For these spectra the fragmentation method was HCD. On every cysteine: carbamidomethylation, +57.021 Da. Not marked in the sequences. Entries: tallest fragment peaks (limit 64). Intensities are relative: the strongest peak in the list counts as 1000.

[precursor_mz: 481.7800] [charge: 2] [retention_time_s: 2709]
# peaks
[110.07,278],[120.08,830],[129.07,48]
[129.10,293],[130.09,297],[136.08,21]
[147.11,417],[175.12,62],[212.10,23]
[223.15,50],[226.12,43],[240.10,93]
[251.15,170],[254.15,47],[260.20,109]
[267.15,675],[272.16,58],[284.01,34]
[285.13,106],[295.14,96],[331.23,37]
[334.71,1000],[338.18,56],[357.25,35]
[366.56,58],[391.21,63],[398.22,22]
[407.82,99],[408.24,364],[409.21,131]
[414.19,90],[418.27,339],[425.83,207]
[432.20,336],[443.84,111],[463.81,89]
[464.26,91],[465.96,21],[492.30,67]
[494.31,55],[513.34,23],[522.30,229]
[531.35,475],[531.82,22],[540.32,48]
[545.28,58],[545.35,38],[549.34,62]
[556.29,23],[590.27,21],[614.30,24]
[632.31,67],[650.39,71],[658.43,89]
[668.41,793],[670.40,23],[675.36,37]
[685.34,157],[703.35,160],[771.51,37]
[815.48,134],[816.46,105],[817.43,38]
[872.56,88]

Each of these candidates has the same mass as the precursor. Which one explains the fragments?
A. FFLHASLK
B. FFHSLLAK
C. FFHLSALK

C = FFHLSALK. The b and y ion matches total 11 for A, 11 for B and 14 for C.

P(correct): 0.90
Fragment matches:
* 147.11 = y1
* 260.20 = y2
* 331.23 = y3
* 418.27 = y4
* 531.35 = y5
* 668.41 = y6
* 334.71 = y6++
* 815.48 = y7
* 408.24 = y7++
* 295.14 = b2
* 432.20 = b3
* 545.28 = b4
* 632.31 = b5
* 703.35 = b6
* 129.10 = y1-H2O
* 130.09 = y1-NH3
* 513.34 = y5-H2O
* 650.39 = y6-H2O
* 414.19 = b3-H2O
* 614.30 = b5-H2O
* 685.34 = b6-H2O
* 267.15 = a2
* 675.36 = a6
* 223.15 = int. HL-CO
* 251.15 = int. HL
* 254.15 = int. LSA-H2O
* 272.16 = int. LSA
* 285.13 = int. FH
* 338.18 = int. HLS
* 398.22 = int. FHL
* 409.21 = int. HLSA
* 110.07 = immonium H
* 120.08 = immonium F